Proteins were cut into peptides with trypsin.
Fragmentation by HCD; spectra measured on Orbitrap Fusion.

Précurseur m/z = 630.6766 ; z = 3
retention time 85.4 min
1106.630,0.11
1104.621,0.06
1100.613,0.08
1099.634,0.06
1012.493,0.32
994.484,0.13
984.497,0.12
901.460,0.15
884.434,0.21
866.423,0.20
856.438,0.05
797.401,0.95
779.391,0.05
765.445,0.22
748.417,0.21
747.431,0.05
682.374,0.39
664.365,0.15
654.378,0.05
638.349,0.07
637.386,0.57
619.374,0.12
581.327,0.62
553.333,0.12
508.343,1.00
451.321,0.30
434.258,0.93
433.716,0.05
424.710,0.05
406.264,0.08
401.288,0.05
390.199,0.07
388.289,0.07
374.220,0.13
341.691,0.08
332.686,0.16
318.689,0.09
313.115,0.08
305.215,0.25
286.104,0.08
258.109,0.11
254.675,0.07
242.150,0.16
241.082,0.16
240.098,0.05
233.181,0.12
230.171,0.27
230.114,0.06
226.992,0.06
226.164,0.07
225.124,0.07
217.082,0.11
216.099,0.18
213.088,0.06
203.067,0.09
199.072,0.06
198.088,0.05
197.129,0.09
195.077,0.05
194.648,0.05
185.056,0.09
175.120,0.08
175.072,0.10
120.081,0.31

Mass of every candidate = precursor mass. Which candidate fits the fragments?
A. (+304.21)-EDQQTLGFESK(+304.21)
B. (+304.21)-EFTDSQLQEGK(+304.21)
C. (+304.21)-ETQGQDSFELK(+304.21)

It is B, (+304.21)-EFTDSQLQEGK(+304.21). Match counts for b and y ions: 3 for A, 12 for B and 3 for C.

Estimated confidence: very high, 99%
Ions assigned: 508.343: y2, 797.401: b4, 434.258: b1, 581.327: b2, 637.386: y3, 682.374: b3, 1012.493: b6, 120.081: imm(F), 451.321: y1, 305.215: whole tag, 765.445: y4, 884.434: b5, 748.417: y4-17, 866.423: b5-18, 216.099: internal-SQ, 242.150: internal-QL, 664.365: b3-18, 374.220: y4-18(2+), 994.484: b6-18, 984.497: a6, 553.333: a2, 619.374: y3-18, 258.109: internal-QE, 217.082: internal-TD, 175.072: internal-DS-28, 185.056: internal-DS-18, 203.067: internal-DS, 406.264: a1, 254.675: y2(2+), 226.164: y1(2+), 199.072: internal-TD-18, 230.114: internal-QE-28, 856.438: a5, 240.098: internal-QE-18, 654.378: a3, 747.431: y4-18, 779.391: b4-18, 198.088: internal-SQ-18